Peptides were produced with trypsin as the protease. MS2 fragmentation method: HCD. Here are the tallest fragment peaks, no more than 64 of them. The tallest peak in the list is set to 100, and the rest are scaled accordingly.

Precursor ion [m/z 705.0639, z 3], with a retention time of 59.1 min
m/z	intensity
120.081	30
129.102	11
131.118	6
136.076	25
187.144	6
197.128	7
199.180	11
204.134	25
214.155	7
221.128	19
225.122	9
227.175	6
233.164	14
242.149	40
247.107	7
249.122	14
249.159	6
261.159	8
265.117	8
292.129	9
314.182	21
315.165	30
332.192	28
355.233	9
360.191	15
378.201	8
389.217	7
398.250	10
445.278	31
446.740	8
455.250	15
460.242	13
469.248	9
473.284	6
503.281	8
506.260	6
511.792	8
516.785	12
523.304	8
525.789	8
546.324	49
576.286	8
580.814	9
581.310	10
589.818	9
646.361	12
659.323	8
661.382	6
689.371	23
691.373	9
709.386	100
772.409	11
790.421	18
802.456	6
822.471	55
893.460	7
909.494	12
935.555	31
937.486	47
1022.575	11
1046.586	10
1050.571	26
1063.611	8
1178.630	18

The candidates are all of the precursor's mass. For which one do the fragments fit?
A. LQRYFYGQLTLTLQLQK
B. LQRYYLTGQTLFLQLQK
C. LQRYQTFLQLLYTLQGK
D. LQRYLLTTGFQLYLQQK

C, namely LQRYQTFLQLLYTLQGK.

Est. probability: 99%
Peak labels: y6 = 709.386 | y7 = 822.471 | y5 = 546.324 | b7 = 937.486 | b2 = 242.149 | y8 = 935.555 | y4 = 445.278 | y3-NH3 = 315.165 | imm(F) = 120.081 | y3 = 332.192 | b8 = 1050.571 | y2 = 204.134 | imm(Y) = 136.076 | b5 = 689.371 | y3-H2O = 314.182 | TF-CO internal = 221.128 | b9 = 1178.630 | b6 = 790.421 | LYT-H2O internal = 360.191 | FL-CO internal = 233.164 | TF internal = 249.122 | b7-H2O(2+) = 460.242 | b10(2+) = 646.361 | a7 = 909.494 | b8-H2O(2+) = 516.785 | b6-H2O = 772.409 | a8 = 1022.575 | y1-H2O = 129.102 | LL-CO internal = 199.180 | y9-NH3 = 1046.586 | b3 = 398.250 | b9-NH3(2+) = 581.310 | y6-H2O = 691.373 | YQ internal = 292.129 | LQL internal = 355.233 | b9(2+) = 589.818 | b9-H2O(2+) = 580.814 | b7(2+) = 469.248 | b2-NH3 = 225.122 | LYT internal = 378.201 | y9 = 1063.611 | YT internal = 265.117 | b8(2+) = 525.789 | QRYQ internal = 576.286 | y9-H2O(2+) = 523.304 | FL internal = 261.159 | YT-H2O internal = 247.107 | a2 = 214.155 | FLQ internal = 389.217 | YTLQ internal = 506.260 | LL internal = 227.175